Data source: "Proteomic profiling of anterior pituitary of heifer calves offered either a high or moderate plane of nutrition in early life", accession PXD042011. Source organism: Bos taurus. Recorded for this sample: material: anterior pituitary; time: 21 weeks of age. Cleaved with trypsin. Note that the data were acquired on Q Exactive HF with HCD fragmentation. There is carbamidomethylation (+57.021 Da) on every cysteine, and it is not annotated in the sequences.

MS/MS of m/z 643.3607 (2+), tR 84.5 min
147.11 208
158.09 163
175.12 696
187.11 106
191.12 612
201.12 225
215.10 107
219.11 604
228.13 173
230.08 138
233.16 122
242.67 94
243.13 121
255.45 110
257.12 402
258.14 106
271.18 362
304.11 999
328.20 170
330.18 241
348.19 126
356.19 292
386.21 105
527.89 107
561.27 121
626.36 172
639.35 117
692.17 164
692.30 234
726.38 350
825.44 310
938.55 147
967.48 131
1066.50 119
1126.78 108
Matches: {"LSFLVSYITSR": "99%"}
Modifications: none; Calculated mass: 1284.7078 Da; Matched intensity: 28%; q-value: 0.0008; Species: Bos taurus; Neutral mass: 1284.707 Da; Residues whose order the peaks leave open: L1-S2, Y7-S10
Peak assignments:
175.12,y1
639.35,y5
726.38,y6
825.44,y7
938.55,y8
201.12,b2
348.19,b3
158.09,y1-NH3
330.18,b3-H2O